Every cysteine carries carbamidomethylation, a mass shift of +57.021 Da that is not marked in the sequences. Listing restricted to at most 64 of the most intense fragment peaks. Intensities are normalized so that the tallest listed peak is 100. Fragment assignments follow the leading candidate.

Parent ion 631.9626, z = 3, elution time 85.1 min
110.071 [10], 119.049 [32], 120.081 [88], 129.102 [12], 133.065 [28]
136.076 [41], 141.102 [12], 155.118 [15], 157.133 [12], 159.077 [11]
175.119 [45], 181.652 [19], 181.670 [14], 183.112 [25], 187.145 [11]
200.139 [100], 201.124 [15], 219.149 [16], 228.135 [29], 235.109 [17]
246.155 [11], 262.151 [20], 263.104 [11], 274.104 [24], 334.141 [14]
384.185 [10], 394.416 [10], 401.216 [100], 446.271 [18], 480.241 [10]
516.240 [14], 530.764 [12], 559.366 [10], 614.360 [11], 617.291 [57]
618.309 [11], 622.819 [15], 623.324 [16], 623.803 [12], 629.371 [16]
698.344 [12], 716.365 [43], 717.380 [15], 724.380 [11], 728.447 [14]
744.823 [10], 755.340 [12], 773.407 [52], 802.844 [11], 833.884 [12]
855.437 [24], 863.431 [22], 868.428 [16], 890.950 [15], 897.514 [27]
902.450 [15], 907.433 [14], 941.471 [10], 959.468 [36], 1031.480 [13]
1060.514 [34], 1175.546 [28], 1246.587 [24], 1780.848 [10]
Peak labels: 110.071 = imm(H), 120.081 = imm(F), 175.119 = y1, 200.139 = a2, 228.135 = b2, 262.151 = y2, 274.104 = int SAD, 334.141 = int ADF, 480.241 = y9++, 530.764 = y10++, 623.803 = y12++, 773.407 = y7, 833.884 = y16++, 902.450 = y8, 941.471 = y9-H2O, 959.468 = y9, 1060.514 = y10, 1175.546 = y11, 1246.587 = y12
Top candidate: NLSADFADTGEGGFHLSR
Confidence: very high, 99%
Molecular formula: C81H120N24O29
Precursor mass error: +0.4 ppm
Intensity explained: 40%
Backbone bonds with an ion: 9 of 17
Taxon: Mycobacterium tuberculosis
Neutral mass: 1892.866 Da
Residues the ladder does not order: N1-L2, S3-F6, G12-L16
Looks chimeric with: FDKGYISGYFVTDPER, 3+, precursor 631.97. Ions: 263.104 = b2, 401.216 = y3, 516.240 = y4, 617.291 = y5, 863.431 = y7, 1031.480 = b9

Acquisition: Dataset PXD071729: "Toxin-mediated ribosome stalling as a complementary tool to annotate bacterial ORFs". Origin (species): Mycobacterium tuberculosis H37Rv. Digest: trypsin. Which instrument? Orbitrap Eclipse.